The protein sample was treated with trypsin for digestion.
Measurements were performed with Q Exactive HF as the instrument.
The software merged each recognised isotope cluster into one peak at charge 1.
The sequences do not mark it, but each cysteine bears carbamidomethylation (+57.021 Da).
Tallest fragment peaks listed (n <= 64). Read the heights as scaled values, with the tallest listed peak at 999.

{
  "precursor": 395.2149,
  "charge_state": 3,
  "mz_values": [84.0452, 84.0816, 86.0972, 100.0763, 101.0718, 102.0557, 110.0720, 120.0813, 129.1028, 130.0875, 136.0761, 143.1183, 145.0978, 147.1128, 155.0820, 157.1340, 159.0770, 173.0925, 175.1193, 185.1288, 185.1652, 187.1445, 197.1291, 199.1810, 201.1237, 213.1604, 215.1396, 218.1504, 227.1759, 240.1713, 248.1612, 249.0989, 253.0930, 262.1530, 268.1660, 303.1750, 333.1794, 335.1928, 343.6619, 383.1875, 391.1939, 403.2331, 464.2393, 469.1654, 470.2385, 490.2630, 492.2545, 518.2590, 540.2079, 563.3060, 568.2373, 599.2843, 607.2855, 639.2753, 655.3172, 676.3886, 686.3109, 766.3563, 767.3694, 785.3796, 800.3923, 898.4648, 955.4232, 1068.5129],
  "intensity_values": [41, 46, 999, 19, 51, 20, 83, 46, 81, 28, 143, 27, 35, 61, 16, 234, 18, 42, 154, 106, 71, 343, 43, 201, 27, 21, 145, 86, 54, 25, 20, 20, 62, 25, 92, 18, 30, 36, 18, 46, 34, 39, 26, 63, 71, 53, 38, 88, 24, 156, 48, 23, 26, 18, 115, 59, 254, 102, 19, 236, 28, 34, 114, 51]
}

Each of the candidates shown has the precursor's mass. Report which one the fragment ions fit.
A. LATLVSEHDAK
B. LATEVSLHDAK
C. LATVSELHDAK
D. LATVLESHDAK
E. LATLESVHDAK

The answer is LATLVSEHDAK, option A.

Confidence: very strong, 99%
Ion assignments: 84.0452 (immonium E-H2O), 84.0816 (immonium K-NH3), 86.0972 (immonium L/I), 102.0557 (immonium E), 110.0720 (immonium H), 129.1028 (y1-H2O), 130.0875 (y1-NH3), 145.0978 (AT-CO internal), 147.1128 (y1), 155.0820 (AT-H2O internal), 157.1340 (a2), 173.0925 (AT internal), 185.1288 (b2), 185.1652 (LV-CO internal), 187.1445 (TL-CO internal), 197.1291 (TL-H2O internal), 201.1237 (y2-NH3), 213.1604 (LV internal), 215.1396 (TL internal), 218.1504 (y2), 253.0930 (HD internal), 268.1660 (b3-H2O), 333.1794 (y3), 343.6619 (y6++), 469.1654 (SEHD internal), 470.2385 (y4), 599.2843 (y5), 686.3109 (y6), 767.3694 (y7-H2O), 785.3796 (y7), 898.4648 (y8)